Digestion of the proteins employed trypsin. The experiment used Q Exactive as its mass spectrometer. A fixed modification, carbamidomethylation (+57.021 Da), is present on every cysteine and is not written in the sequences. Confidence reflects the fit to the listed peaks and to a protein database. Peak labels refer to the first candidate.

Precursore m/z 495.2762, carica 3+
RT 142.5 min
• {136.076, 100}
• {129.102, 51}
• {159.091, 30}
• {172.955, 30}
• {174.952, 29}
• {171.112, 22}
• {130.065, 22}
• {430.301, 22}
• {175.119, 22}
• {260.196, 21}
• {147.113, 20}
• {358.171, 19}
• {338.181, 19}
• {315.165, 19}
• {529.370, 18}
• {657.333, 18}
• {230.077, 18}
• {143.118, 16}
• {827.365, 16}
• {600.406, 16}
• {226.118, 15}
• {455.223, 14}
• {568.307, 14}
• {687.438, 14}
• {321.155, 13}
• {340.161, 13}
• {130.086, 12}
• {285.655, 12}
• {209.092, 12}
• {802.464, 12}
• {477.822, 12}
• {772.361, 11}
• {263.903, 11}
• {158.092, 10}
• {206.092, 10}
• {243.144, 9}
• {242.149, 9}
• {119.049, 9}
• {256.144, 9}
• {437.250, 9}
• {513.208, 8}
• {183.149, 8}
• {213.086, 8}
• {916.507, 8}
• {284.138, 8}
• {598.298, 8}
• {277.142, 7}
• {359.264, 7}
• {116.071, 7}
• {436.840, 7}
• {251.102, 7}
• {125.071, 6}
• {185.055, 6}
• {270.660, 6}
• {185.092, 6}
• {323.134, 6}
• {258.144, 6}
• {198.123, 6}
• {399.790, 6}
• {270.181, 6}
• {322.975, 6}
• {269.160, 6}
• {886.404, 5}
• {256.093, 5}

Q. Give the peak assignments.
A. y1 = 147.113 | y2 = 260.196 | y3 = 359.264 | y4 = 430.301 | y5 = 529.370 | y6 = 600.406 | y7 = 687.438 | y8 = 802.464 | y9 = 916.507 | b2 = 243.144 | b3 = 358.171 | b4 = 455.223 | b5 = 568.307 | y1-H2O = 129.102 | y1-NH3 = 130.086 | b2-NH3 = 226.118 | b3-H2O = 340.161 | int(AVA) = 242.149 | int(SAV) = 258.144 | int(VAV) = 270.181

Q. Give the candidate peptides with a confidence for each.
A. NKDPLNDSAVAVLK
Estimated probability: 0.99

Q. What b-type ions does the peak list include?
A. b2, b3, b4 and b5.